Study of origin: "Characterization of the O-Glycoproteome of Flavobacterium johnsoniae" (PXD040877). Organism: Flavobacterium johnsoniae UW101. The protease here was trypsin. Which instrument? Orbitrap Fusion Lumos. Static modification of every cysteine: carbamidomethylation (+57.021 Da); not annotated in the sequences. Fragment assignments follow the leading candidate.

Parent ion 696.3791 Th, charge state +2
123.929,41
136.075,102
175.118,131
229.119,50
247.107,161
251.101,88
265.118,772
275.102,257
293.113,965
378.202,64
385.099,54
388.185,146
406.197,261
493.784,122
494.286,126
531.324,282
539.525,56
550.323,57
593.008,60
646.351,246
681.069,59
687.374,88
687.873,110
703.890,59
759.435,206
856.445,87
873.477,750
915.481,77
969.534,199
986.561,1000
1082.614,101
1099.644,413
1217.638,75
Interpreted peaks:
175.118 y(1)
531.324 y(4)
646.351 y(5)
759.435 y(6)
873.477 y(7)
986.561 y(8)
493.784 y(8)^2
1099.644 y(9)
550.323 y(9)^2
293.113 b(2)
406.197 b(3)
1217.638 b(10)
856.445 y(7)-NH3
969.534 y(8)-NH3
1082.614 y(9)-NH3
275.102 b(2)-H2O
388.185 b(3)-H2O
265.118 a(2)
378.202 a(3)
687.374 p-H2O^2
229.119 internal ID
136.075 imm Y
494.286 y(8)^2+i
687.873 p-H2O^2+i
Top candidate: [+42.0106]-SYIINIDKVER, moderate